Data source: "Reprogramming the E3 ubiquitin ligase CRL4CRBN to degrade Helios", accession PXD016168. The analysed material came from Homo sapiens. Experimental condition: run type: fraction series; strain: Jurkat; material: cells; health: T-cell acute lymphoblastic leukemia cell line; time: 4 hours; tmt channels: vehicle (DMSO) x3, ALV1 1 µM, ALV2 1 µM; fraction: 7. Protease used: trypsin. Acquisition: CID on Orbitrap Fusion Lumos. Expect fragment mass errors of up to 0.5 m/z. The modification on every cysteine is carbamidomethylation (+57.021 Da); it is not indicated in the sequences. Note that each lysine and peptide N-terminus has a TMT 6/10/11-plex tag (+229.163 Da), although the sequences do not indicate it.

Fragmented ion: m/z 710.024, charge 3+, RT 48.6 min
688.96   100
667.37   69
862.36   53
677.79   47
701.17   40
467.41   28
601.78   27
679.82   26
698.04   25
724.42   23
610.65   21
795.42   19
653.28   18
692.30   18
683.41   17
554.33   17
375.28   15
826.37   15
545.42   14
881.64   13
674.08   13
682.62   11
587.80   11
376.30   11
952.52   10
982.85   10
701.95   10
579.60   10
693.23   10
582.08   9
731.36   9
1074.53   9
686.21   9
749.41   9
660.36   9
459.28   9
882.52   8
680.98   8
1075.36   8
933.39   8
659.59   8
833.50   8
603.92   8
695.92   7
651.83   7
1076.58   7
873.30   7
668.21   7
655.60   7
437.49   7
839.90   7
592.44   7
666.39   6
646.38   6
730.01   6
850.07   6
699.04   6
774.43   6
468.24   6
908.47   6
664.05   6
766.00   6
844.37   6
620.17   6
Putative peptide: CYSADGHSILAGGM(+15.99)SK (high, 98%)
Molecular formula: C84[13C]8H148N22[15N]2O29S2; Calculated mass: 2127.0495 Da; Cleavages seen: 8 of 15; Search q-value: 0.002; Species: Homo sapiens; Observed mass: 2127.050 Da; Residues whose order the peaks leave open: C1-D5, G6-S8, G13-M14
Ion assignments:
667.37: y4
601.78: b9-H2O^2+
724.42: y5
610.65: b9^2+
795.42: y6
554.33: b8^2+
826.37: b5
545.42: b8-H2O^2+
376.30: y1
731.36: b12^2+
833.50: b14^2+
651.83: y11^2+
668.21: y4 isotope
592.44: y3-H2O
908.47: y7